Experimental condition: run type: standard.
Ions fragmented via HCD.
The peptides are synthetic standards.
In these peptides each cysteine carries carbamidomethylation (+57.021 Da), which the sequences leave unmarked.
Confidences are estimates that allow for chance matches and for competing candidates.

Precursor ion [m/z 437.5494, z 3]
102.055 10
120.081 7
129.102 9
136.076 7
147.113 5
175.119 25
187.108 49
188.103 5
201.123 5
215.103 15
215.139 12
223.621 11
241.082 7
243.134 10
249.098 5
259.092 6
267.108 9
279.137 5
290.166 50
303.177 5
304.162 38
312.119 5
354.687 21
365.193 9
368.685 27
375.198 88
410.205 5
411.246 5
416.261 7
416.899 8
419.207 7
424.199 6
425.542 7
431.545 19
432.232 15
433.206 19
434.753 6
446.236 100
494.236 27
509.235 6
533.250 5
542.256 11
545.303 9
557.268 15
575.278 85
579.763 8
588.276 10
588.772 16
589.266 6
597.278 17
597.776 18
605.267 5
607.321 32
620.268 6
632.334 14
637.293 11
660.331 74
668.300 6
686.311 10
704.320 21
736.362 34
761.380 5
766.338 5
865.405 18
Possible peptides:
1. VQHELEEAAER (99%)
Elemental formula: C54H87N17O21
Bond coverage: 9 of 10
Order not fixed by the main ion series: V1-Q2
Peaks accounted for: {"446.236": "y4", "375.198": "y3", "575.278": "y5", "304.162": "y2", "736.362": "b6", "607.321": "b5", "494.236": "b4", "368.685": "b6^2", "175.119": "y1", "704.320": "y6", "431.545": "parent-H2O^3", "433.206": "b7^2", "865.405": "b7", "597.776": "y10-NH3^2", "597.278": "y10-H2O^2", "557.268": "y5-H2O", "215.139": "internal EL-CO", "542.256": "y9^2", "223.621": "y4^2", "243.134": "internal EL", "686.311": "y6-H2O", "102.055": "immonium E", "365.193": "b3", "267.108": "internal HE", "241.082": "internal EE-H2O", "509.235": "internal HELE", "259.092": "internal EE", "424.199": "b7-H2O^2", "249.098": "internal HE-H2O", "188.103": "y3^2", "533.250": "y9-H2O^2", "279.137": "y5-H2O^2"}